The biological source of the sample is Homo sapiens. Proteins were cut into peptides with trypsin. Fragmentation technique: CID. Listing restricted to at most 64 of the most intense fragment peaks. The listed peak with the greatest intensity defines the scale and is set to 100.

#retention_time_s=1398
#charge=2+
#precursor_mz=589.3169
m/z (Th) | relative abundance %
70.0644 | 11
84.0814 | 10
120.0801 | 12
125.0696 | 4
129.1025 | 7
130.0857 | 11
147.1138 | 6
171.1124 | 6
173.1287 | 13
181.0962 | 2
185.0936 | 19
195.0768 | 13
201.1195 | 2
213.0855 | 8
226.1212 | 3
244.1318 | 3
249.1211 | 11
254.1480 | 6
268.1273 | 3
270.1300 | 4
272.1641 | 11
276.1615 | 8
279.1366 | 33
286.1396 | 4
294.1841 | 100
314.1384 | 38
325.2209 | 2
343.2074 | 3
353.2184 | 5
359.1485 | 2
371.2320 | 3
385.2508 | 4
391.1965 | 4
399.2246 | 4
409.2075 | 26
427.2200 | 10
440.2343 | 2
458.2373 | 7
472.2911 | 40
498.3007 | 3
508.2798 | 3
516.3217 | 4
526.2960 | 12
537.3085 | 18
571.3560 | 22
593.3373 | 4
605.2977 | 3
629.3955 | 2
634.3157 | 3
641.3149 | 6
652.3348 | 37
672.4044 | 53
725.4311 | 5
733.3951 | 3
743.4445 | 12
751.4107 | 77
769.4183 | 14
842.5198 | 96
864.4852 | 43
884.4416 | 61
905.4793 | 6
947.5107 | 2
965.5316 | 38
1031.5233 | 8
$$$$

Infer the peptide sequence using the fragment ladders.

Precursor (2+) at m/z 589.3169: neutral mass 1176.619 Da.

y series, reading in from the C-terminus, initial value water plus a proton (19.018):
y1 147.1138: +128.0960 = K
y2 294.1841: +147.0703 = F
y3 409.2075: +115.0234 = D
y4 537.3085: +128.1010 = K
y5 652.3348: +115.0263 = D
y6 751.4107: +99.0759 = V
y7 864.4852: +113.0745 = L/I
y8 965.5316: +101.0464 = T
MH+ exceeds the last y ion by 212.09, corresponding to possibly D + P

The b series is read from the N-terminus and starts from a proton (1.007):
b2 213.0855: +212.0782 = possibly D + P
b3 314.1384: +101.0529 = T
b4 427.2200: +113.0816 = L/I
b5 526.2960: +99.0760 = V
b6 641.3149: +115.0189 = D
b7 769.4183: +128.1034 = K
b8 884.4416: +115.0233 = D
b9 1031.5233: +147.0817 = F
Whole peptide (MH+, less water) minus the last b ion: 128.09 = K

Partial sequence: {212.0782}TLVDKDFK. Read L as L or I.

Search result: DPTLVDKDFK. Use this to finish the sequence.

- DP: calculated 212.080, observed 212.0782
Peptide mass: 1176.603 Da (calculated).

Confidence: 0.99
Fragment assignments:
ion	m/z
P immonium	70.06
K-NH3 immonium	84.08
F immonium	120.08
y1-H2O	129.10
y1-NH3	130.09
y1	147.11
a2	185.09
b2-H2O	195.08
b2	213.09
int DK	244.13
a3	286.14
y2	294.18
b3	314.14
y3-H2O	391.20
a4	399.22
y3	409.21
b4	427.22
b5-H2O	508.28
b5	526.30
y4	537.31
y5-H2O	634.32
b6	641.31
y5	652.33
y6-H2O	733.40
y6	751.41
b7	769.42
y7	864.49
b8	884.44
y8-H2O	947.51
y8	965.53
b9	1031.52